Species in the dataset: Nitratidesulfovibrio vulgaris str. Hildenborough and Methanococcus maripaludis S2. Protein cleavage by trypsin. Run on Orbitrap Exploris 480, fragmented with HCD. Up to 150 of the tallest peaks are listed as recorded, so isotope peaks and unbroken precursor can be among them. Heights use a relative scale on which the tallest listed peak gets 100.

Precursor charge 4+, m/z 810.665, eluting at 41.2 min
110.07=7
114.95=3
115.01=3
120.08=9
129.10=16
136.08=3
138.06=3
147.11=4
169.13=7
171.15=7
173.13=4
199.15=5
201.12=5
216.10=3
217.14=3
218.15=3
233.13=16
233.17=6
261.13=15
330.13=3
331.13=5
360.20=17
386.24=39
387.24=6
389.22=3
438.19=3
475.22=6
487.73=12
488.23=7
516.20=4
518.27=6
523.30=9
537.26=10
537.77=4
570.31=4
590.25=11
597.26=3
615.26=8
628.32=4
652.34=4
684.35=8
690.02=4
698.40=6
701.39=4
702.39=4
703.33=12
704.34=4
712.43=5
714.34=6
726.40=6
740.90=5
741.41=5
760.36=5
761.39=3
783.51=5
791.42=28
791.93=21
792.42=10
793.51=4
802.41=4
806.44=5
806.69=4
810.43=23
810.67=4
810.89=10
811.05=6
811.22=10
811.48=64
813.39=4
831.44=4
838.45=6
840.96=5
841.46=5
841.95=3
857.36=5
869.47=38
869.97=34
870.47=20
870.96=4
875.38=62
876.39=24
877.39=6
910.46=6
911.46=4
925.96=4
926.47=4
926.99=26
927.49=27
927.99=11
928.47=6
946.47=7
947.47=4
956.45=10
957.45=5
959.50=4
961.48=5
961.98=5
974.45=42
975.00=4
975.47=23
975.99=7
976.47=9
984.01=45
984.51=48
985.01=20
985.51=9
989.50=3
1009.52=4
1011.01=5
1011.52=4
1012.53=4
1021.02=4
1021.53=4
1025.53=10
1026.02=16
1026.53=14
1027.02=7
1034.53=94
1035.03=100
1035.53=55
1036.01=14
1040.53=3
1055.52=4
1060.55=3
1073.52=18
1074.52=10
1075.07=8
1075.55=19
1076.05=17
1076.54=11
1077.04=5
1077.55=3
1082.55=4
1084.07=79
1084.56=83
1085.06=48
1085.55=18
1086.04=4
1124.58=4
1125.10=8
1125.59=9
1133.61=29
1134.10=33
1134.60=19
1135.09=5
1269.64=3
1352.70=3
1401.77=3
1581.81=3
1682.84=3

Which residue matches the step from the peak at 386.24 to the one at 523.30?
The peaks are 137.06 apart, matching histidine (H) with residue mass 137.06.

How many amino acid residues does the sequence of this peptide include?
It contains 30 residues.

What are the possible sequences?
M[+15.9949]LVDDLGDVVVTNDGVTILREMSVEHPAAK, probability 0.99

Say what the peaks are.
110.07 immonium H, 129.10 y1-H2O, 147.11 y1, 171.15 internal-VV-CO, 199.15 internal-VV, 201.12 y2-NH3, 216.10 internal-TN, 218.15 y2, 233.13 a2, 261.13 b2, 330.13 internal-VDD, 331.13 internal-TND, 360.20 b3, 386.24 y4, 387.24 y4 iso1, 475.22 b4, 523.30 y5, 590.25 b5, 652.34 y6, 690.02 y19 3+, 703.33 b6, 740.90 y13 2+, 760.36 b7, 791.42 y14 2+, 791.93 y14 2+ iso1, 792.42 y14 2+ iso2, 838.45 y8, 840.96 y15 2+, 841.46 y15 2+ iso1, 869.47 y16 2+, 869.97 y16 2+ iso1, 870.47 y16 2+ iso2, 875.38 b8, 876.39 b8 iso1, 877.39 b8 iso2, 910.46 b9-CH4SO, 911.46 b9-CH4SO iso1, 926.99 y17 2+, 927.49 y17 2+ iso1, 927.99 y17 2+ iso2, 956.45 b9-H2O, 957.45 b9-H2O iso1, 974.45 b9, 975.00 y18-H2O 2+, 984.01 y18 2+, 984.51 y18 2+ iso1, 985.01 y18 2+ iso2, 985.51 y18 2+ iso3, 1009.52 b10-CH4SO, 1025.53 y19-H2O 2+, 1026.02 y19-NH3 2+, 1026.53 y19-NH3 2+ iso1, 1027.02 y19-NH3 2+ iso2, 1034.53 y19 2+, 1035.03 y19 2+ iso1, 1035.53 y19 2+ iso2, 1055.52 b10-H2O, 1073.52 b10, 1074.52 b10 iso1, 1075.07 y20-H2O 2+, 1075.55 y20-NH3 2+, 1076.05 y20-NH3 2+ iso1, 1084.07 y20 2+, 1084.56 y20 2+ iso1, 1085.06 y20 2+ iso2, 1124.58 y21-H2O 2+, 1133.61 y21 2+, 1134.10 y21 2+ iso1, 1134.60 y21 2+ iso2, 1135.09 y21 2+ iso3

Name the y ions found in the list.
y1, y2, y4, y5, y6, y8, y13, y14, y15, y16, y17, y18, y19, y20 and y21.

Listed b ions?
b2, b3, b4, b5, b6, b7, b8, b9 and b10.

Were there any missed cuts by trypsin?
Uncut after R20; total 1.